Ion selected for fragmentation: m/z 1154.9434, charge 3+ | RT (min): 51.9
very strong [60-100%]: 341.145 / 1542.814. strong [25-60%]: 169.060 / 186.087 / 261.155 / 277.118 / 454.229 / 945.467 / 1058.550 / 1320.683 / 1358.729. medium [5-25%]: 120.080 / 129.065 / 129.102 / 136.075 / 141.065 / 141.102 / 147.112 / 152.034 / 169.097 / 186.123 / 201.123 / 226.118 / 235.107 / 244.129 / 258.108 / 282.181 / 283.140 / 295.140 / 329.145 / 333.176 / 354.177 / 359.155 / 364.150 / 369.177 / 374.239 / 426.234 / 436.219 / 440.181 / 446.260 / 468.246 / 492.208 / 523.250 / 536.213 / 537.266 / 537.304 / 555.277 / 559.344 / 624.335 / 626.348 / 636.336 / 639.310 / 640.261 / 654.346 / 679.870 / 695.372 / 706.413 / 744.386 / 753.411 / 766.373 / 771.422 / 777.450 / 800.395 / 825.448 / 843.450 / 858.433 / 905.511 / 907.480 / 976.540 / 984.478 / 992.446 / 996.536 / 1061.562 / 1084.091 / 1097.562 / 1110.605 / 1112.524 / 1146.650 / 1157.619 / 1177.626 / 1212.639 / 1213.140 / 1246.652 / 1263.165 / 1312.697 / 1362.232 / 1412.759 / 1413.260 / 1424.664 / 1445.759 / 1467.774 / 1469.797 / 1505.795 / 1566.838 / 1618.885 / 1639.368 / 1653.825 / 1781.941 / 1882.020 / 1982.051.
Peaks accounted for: y1 (147.112), y2 (261.155), y3 (374.239), y4 (537.304), y5 (624.335), y6 (695.372), y7 (858.433), y8 (945.467), y9 (1058.550), y10 (1157.619), y11 (1320.683), y12 (1505.795), y13 (1618.885), y14 (1781.941), y16 (1982.051), y18^2 (1084.091), y21^2 (1212.639), y22^2 (1263.165), y23^2 (1312.697), y24^2 (1362.232), y25^2 (1412.759), y30^2 (1639.368), b2 (186.087), b3 (283.140), b4 (354.177), b7 (639.310), y1-18 (129.102), y2-17 (244.129), b2-17 (169.060), internal PAG (226.118), internal AAD (258.108), internal PAGD (341.145), internal TAAD (359.155), internal PAGDL (454.229), internal PAGDLT (555.277), Imm-Y (136.075), y21^2+i (1213.140), y25^2+i (1413.260)
Plausible peptides:
  GQPAGDLTVVTAADGKTVYLK(+57.02)YVLSYASYINK (confidence 90%)
Error: +0.0 ppm | Share of listed intensity explained: 52% | Bonds covered: 24 of 31 | Observed mass: 3461.808 Da | Residues the ladder does not order: G1-Q2, G5-L7, A12-D14, G15-K16, T17-V18

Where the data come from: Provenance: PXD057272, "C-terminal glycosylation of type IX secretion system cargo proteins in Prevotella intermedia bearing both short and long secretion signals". The origin of the sample is Prevotella intermedia ATCC 25611 = DSM 20706. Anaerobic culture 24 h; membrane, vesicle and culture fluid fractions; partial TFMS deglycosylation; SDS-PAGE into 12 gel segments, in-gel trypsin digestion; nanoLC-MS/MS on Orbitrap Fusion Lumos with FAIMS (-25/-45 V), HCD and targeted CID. Sample conditions: strain: ATCC 25611; medium: brain-heart infusion and tryptic soy broth with hemin, vitamin K and cysteine; time: 24 h growth. Protease used: trypsin. For these measurements the instrument was Orbitrap Fusion Lumos.